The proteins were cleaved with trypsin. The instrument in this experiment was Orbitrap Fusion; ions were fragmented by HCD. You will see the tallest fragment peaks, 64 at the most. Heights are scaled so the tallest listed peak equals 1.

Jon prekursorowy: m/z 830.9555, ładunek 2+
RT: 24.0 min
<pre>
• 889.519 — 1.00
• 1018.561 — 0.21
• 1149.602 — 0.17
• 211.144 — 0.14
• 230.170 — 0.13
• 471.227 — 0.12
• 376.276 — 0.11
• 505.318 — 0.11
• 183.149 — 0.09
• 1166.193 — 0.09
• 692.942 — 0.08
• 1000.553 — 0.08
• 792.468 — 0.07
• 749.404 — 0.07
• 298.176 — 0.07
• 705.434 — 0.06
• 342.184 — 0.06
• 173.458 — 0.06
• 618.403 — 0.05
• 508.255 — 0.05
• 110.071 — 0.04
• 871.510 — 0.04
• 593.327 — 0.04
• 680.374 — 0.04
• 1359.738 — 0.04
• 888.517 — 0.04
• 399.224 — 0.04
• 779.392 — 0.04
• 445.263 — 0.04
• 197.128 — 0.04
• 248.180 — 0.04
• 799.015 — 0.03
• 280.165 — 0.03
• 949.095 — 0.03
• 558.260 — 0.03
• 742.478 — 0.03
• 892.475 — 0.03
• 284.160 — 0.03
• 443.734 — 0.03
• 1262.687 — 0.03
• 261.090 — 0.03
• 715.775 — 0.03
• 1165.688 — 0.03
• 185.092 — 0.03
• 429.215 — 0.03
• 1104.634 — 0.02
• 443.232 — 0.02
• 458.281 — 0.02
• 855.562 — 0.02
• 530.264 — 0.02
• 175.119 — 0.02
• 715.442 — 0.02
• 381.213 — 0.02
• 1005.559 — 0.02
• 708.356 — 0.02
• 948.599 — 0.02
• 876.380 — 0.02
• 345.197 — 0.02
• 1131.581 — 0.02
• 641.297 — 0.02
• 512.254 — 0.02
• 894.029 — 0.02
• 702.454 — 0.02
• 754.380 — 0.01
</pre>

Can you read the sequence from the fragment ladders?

Given a precursor m/z of 830.9555 and a charge of 2+, the neutral mass equals 1659.896 Da.

y ions: C-terminus first, starting mass water plus a proton (19.018):
y1 376.276: +357.258 = K(+229.16)
y2 505.318: +129.042 = E
y3 618.403: +113.085 = L/I
y4 705.434: +87.031 = S
y5 792.468: +87.034 = S
y6 889.519: +97.051 = P
y7 1018.561: +129.042 = E
y8 1149.602: +131.041 = M
y9 1262.687: +113.085 = L/I
y10 1359.738: +97.051 = P
The last y ion falls 301.17 short of MH+, which corresponds to an open gap

From these steps alone: [301.17]PLMEPSSLEK(+229.16). L stands for leucine or isoleucine, which have the same mass.

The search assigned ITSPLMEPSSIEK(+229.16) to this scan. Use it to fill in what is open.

301.17 Da is ITS, whose residues add up to 301.164.
Peptide mass: 1659.896 Da (calculated).

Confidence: almost certain
Marked peaks:
y1: 376.276
y2: 505.318
y3: 618.403
y4: 705.434
y5: 792.468
y6: 889.519
y6++: 445.263
y7: 1018.561
y8: 1149.602
y9: 1262.687
y10: 1359.738
y10++: 680.374
b4: 399.224
y6-H2O: 871.510
y7-H2O: 1000.553
b2-H2O: 197.128
b3-H2O: 284.160
b4-H2O: 381.213
b7-H2O: 754.380
internal PL-CO: 183.149
internal SP: 185.092
internal PL: 211.144
internal ME: 261.090
internal SPL-H2O: 280.165
internal SPL: 298.176
internal PLM: 342.184
internal SPLM: 429.215
internal PLME: 471.227
intact tag: 230.170